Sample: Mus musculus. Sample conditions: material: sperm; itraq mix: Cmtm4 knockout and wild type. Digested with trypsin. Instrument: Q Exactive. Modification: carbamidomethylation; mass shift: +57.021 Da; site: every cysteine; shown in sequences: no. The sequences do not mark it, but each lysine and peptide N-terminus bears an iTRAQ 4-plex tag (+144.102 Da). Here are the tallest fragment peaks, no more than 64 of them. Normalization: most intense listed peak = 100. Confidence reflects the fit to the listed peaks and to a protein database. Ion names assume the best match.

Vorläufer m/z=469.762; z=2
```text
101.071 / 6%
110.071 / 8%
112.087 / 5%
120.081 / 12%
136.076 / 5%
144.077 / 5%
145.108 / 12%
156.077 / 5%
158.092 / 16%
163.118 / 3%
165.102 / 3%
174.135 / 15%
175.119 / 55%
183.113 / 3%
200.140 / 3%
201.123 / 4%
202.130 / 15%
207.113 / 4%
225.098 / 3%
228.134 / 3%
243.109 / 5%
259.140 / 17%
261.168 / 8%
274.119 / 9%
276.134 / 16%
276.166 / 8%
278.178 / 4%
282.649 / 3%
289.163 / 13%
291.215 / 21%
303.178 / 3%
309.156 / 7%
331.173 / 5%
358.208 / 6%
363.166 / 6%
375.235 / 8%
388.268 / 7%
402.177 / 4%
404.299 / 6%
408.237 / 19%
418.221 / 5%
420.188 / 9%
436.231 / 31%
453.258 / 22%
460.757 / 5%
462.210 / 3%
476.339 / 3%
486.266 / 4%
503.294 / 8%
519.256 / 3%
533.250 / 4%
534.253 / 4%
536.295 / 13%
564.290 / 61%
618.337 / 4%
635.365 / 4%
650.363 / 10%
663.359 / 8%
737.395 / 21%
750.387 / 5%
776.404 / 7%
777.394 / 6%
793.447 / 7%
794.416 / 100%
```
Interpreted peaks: y1 at 175.12, y2 at 276.17, y3 at 375.24, y4 at 503.29, y5 at 650.36, y6 at 737.40, b1 at 202.13, b2 at 289.16, b3 at 436.23, b4 at 564.29, b5 at 663.36, y1-NH3 at 158.09, y2-NH3 at 259.14, y3-NH3 at 358.21, y4-NH3 at 486.27, b3-H2O at 418.22, a1 at 174.14, a2 at 261.17, a3 at 408.24, a4 at 536.30, a5 at 635.37, parent-H2O++ at 460.76, internal VT-H2O at 183.11, internal QV-CO at 200.14, internal VT at 201.12, internal QV at 228.13, internal FQ at 276.13, internal SFQ at 363.17, immonium Q at 101.07, immonium R-NH3 at 112.09, immonium F at 120.08, tag ion at 145.11
Possible peptides:
1. GSFQVTR (prob. 0.99)
PTMs: only the fixed ones; Backbone bonds with an ion: 6 of 6; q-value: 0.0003; From protein: Peroxisomal multifunctional enzyme type 2 (Hsd17b4, P51660); Species: Mus musculus; Neutral mass: 937.509 Da